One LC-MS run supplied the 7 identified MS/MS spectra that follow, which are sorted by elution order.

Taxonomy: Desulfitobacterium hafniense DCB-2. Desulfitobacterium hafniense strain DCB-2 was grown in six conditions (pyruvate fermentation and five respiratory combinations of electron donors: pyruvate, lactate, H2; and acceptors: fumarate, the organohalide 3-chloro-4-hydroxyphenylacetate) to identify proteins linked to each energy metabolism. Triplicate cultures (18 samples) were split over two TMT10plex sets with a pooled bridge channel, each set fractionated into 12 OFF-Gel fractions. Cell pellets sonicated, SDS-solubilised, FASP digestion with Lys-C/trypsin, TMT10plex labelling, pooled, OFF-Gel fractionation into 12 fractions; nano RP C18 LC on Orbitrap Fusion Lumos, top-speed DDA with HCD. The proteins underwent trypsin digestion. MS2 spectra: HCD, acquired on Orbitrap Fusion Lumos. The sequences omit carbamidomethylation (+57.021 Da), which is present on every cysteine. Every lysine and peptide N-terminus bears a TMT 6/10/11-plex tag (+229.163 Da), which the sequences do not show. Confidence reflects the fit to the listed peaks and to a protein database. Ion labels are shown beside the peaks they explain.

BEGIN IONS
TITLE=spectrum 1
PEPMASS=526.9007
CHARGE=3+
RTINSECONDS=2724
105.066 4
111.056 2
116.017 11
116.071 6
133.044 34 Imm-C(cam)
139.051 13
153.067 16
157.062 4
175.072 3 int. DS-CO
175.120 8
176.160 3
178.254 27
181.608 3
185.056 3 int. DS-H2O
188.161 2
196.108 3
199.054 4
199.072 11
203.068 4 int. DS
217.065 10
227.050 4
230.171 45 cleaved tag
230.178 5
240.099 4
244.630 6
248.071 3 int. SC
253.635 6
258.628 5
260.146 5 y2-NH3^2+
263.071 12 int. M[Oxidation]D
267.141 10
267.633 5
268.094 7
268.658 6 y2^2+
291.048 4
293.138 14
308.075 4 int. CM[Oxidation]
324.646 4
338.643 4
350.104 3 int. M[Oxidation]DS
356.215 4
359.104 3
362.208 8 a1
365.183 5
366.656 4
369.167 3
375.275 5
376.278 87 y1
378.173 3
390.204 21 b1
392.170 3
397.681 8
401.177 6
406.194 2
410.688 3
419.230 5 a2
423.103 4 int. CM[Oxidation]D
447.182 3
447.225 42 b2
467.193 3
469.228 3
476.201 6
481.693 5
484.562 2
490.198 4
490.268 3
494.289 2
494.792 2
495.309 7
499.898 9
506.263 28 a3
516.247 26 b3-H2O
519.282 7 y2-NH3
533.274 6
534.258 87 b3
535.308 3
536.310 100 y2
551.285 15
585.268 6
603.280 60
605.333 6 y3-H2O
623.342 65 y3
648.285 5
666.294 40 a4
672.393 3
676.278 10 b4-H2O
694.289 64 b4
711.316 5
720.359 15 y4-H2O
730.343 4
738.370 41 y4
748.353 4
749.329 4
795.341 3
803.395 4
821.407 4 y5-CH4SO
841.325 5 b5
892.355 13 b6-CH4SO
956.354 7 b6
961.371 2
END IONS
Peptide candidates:
1. CGSCM[Oxidation]DSCK (confidence 99%)
PTMs: oxidation on M5 | Observed mass: 1577.680 Da

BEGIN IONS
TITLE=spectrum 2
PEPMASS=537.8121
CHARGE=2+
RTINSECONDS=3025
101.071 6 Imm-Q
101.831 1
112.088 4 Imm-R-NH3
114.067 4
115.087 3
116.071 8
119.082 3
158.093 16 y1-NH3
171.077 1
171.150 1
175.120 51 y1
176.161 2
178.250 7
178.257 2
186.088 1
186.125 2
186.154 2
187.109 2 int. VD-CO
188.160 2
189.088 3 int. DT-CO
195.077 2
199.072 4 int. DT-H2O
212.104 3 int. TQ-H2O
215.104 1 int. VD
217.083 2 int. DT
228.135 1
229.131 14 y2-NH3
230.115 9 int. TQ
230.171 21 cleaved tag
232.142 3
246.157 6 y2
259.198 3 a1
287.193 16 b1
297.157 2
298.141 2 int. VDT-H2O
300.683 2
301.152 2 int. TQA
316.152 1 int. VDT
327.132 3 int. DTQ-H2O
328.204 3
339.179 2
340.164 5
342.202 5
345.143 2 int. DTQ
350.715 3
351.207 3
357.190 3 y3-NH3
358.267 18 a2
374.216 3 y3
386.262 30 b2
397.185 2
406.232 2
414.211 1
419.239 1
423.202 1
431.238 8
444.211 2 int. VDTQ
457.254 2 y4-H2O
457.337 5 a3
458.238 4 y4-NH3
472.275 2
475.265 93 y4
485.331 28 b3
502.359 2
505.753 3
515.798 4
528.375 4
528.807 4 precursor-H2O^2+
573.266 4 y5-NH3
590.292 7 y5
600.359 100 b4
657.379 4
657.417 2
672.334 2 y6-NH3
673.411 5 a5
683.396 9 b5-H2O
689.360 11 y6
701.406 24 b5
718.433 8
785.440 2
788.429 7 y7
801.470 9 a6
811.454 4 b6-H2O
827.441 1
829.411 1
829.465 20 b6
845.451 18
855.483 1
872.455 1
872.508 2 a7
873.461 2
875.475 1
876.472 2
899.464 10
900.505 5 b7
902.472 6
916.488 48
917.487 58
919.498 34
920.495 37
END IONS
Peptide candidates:
1. GVVDTQAR (confidence 99%)
PTMs: only the fixed ones | Observed mass: 1073.610 Da

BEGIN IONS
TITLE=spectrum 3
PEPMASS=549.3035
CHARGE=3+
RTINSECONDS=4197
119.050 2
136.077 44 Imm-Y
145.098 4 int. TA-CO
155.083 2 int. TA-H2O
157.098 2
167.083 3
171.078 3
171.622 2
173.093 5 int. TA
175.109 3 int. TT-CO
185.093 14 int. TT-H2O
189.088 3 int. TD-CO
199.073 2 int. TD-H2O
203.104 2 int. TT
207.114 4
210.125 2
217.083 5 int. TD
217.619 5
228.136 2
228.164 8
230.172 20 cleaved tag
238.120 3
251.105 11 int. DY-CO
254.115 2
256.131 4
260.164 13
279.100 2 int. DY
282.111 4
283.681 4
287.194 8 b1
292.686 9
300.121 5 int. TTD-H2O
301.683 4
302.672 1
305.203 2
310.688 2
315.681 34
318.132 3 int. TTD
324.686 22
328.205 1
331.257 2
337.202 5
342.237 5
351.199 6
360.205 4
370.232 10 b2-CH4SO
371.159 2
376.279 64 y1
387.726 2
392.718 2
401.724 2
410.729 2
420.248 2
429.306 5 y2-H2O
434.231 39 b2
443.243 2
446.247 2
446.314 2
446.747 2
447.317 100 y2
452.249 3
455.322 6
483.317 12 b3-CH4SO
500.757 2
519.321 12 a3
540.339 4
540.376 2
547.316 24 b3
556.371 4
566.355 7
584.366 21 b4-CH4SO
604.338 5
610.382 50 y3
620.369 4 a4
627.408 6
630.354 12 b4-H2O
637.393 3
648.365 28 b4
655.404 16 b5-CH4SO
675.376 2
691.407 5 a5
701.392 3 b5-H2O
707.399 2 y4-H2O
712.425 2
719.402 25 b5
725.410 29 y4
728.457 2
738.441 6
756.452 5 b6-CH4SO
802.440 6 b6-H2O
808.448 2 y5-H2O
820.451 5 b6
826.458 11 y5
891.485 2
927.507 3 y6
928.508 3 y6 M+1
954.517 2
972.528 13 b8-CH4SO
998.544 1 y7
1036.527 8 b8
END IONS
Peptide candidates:
1. GM[Oxidation]ITATTDYAK (confidence 99%)
PTMs: oxidation on M2 | Observed mass: 1644.889 Da

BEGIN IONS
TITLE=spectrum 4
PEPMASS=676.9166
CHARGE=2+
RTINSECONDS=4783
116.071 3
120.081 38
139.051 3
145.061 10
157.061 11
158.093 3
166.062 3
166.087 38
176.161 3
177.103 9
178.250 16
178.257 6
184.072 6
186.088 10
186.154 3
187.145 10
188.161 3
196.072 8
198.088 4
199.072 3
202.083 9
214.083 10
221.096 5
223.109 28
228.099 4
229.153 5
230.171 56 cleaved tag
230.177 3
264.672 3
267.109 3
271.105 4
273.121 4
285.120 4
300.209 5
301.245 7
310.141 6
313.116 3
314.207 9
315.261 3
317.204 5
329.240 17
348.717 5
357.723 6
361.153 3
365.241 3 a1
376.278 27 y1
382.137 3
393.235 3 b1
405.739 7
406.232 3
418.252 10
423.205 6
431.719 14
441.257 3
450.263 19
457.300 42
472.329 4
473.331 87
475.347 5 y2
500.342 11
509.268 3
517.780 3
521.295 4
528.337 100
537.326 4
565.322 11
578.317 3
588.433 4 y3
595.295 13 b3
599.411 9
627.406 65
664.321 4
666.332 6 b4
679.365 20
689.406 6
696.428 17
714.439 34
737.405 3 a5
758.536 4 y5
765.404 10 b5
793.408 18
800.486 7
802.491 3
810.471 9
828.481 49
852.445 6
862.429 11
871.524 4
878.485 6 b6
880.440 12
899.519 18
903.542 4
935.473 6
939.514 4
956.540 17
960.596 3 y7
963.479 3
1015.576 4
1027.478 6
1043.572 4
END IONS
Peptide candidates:
1. YSDAVIVK (confidence 90%)
PTMs: only the fixed ones | Observed mass: 1351.819 Da

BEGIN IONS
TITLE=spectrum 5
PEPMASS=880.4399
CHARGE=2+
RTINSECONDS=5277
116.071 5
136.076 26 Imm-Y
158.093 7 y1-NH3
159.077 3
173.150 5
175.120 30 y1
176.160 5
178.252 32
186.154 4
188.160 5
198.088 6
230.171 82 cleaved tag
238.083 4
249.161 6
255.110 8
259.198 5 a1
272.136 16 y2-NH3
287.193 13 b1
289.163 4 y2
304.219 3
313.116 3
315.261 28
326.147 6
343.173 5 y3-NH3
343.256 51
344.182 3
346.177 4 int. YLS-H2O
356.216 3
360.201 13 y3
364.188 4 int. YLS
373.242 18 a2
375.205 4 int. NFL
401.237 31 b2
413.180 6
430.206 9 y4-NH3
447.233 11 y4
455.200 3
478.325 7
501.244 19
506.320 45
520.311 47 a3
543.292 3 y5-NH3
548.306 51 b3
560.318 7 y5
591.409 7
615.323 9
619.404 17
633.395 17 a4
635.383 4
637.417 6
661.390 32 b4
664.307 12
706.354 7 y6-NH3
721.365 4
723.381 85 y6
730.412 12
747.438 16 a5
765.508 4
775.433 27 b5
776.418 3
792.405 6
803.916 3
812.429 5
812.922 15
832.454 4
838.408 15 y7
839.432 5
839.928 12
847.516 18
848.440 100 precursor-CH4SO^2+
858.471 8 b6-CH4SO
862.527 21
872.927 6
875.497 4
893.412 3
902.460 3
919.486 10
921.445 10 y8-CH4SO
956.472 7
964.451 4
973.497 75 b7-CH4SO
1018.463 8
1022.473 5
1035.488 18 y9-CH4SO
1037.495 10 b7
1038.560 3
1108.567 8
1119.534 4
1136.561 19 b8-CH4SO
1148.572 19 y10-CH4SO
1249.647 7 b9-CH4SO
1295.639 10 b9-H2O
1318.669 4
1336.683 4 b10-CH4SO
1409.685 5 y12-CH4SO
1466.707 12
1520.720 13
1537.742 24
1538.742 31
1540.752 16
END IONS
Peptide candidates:
1. GNFLNM[Oxidation]DYLSANR (confidence 99%)
PTMs: oxidation on M6 | Observed mass: 1758.865 Da

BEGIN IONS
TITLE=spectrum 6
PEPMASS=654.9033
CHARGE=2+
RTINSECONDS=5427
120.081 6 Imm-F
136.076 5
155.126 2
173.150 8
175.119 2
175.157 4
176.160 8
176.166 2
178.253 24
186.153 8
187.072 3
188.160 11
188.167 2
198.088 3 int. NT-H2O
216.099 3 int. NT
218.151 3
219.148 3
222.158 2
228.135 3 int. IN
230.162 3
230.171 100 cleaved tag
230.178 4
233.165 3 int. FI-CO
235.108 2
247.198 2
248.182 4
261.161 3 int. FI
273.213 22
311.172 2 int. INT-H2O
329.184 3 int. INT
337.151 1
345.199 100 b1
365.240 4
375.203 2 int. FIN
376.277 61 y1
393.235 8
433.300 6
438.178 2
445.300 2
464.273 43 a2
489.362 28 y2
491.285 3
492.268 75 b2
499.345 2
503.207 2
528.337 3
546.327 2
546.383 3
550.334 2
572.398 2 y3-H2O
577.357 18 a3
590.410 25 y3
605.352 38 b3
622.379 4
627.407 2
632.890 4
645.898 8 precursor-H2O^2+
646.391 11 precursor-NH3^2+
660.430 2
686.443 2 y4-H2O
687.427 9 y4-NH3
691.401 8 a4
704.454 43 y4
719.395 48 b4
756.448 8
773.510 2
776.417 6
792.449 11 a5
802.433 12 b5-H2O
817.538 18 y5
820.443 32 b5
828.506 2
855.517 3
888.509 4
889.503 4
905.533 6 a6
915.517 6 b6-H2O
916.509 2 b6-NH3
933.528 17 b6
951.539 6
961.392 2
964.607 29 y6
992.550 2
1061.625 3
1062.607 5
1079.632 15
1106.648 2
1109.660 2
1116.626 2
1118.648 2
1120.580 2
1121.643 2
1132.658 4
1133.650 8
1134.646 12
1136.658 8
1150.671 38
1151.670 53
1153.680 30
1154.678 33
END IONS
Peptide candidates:
1. DFINTLK (confidence 99%)
PTMs: only the fixed ones | Observed mass: 1307.792 Da

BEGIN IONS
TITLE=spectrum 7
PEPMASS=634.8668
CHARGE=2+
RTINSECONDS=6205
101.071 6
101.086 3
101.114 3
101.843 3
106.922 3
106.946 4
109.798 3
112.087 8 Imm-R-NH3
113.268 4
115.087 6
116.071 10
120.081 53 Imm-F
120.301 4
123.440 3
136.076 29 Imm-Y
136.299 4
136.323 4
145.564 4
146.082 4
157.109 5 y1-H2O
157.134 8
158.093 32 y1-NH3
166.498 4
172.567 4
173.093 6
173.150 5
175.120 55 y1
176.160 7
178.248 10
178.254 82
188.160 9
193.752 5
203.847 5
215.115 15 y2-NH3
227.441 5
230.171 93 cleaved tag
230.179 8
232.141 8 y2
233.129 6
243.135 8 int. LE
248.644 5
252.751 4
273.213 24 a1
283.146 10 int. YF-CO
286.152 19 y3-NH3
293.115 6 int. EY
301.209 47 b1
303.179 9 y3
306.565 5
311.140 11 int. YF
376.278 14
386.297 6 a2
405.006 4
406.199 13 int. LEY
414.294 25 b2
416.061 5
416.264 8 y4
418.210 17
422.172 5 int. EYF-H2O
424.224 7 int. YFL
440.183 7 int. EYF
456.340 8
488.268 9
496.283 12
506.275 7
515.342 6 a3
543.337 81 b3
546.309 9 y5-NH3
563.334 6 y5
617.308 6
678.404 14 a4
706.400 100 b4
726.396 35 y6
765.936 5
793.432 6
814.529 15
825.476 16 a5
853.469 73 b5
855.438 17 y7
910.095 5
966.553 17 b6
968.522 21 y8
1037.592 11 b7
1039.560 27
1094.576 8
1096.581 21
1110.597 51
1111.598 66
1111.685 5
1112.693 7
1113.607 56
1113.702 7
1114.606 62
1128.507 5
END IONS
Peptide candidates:
1. ALEYFLAGR (confidence 99%)
PTMs: only the fixed ones | Observed mass: 1267.719 Da